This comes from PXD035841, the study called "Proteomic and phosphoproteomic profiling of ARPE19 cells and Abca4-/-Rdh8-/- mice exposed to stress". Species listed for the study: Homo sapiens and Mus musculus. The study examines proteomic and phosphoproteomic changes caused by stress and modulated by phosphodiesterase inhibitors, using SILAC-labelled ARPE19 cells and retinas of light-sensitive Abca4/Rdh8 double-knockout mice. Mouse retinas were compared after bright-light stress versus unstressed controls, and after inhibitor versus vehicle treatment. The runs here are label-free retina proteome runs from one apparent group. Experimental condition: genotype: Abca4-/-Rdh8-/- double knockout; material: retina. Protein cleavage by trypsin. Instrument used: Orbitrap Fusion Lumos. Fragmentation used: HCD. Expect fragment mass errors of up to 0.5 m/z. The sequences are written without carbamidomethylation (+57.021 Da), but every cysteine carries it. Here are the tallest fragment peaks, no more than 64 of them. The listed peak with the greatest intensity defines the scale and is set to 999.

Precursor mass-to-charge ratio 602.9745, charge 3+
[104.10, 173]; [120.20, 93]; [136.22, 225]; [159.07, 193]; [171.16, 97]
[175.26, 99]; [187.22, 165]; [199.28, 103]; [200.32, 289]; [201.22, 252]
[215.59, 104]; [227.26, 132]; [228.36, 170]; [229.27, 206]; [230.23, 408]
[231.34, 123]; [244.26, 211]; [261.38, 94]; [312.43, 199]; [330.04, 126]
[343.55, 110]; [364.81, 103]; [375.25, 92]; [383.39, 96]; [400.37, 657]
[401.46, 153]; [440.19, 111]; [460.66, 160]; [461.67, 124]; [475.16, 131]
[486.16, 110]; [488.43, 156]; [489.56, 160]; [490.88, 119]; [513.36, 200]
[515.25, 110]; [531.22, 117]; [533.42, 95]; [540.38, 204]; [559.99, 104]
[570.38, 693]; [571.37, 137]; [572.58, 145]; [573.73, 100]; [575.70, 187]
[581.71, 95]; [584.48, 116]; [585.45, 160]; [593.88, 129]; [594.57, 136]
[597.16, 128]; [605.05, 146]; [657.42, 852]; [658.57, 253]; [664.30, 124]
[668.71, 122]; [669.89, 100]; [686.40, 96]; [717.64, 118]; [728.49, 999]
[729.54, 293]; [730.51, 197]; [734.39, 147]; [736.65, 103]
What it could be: {"VETIGDAYMVASGLPQR": "confident, 99%"}
Elemental formula: C78H127N21O26S
Theoretical neutral mass: 1805.8982 Da
Share of listed intensity explained: 44%
Bond coverage: 9 of 16
Neutral mass: 1805.902 Da
Identified fragments: 175.26 [y1+], 400.37 [y3+], 513.36 [y4+], 570.38 [y5+], 657.42 [y6+], 728.49 [y7+], 229.27 [b2+], 686.40 [b7+], 490.88 [b9++], 540.38 [b10++], 104.10 [Imm-M], 136.22 [Imm-Y], 401.46 [y3+ iso1], 571.37 [y5+ iso1], 658.57 [y6+ iso1], 729.54 [y7+ iso1]